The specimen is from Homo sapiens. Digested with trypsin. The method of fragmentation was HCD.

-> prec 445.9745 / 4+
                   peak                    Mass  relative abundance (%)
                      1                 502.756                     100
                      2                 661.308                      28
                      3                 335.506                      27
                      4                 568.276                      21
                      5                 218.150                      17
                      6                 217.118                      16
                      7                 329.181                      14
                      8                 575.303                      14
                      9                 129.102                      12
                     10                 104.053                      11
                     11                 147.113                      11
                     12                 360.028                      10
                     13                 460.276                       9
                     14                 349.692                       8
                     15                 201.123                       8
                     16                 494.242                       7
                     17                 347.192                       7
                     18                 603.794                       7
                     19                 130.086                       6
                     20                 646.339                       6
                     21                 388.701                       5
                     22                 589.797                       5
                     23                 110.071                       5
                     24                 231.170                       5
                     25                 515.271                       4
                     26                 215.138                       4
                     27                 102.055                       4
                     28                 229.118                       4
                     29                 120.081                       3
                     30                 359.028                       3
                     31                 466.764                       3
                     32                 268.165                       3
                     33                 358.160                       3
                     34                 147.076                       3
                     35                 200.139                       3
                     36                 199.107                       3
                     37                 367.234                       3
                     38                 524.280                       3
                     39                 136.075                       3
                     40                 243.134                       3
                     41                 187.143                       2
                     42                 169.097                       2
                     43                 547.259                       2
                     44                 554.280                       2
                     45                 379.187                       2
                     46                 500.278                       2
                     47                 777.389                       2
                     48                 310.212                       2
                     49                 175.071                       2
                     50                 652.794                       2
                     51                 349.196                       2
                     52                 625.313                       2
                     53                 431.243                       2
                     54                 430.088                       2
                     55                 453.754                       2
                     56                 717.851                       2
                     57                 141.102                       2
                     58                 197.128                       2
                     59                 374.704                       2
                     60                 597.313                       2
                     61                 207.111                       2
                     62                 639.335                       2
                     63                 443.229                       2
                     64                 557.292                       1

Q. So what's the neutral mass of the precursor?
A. By the relation M = (m/z − 1.00728) × 4, M is 1779.869 Da.

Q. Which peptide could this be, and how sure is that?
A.
- YRYRHLDMADLEAK (high, 99%)

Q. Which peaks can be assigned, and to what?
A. {"102.055": "E immonium", "104.053": "M immonium", "110.071": "H immonium", "129.102": "y1-18", "130.086": "y1-17", "136.075": "Y immonium", "147.113": "y1", "200.139": "y2-18", "201.123": "y2-17", "215.138": "LE-28 internal", "218.150": "y2", "229.118": "LD internal", "243.134": "LE internal", "329.181": "y3-18", "335.506": "b7^3", "347.192": "y3", "358.160": "DLE internal", "379.187": "b8^3", "388.701": "b5^2", "460.276": "y4", "494.242": "b7-17^2", "502.756": "b7^2", "557.292": "y5-18", "568.276": "b8^2", "575.303": "y5", "603.794": "b9^2", "639.335": "b4", "646.339": "y6", "652.794": "b10-17^2", "661.308": "b10^2", "717.851": "b11^2"}

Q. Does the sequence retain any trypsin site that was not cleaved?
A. 2 found, after R2 and R4.

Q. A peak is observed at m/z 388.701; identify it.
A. m/z 388.701 is labelled b5^2, which refers to the first 5 residues (YRYRH), charge 2+.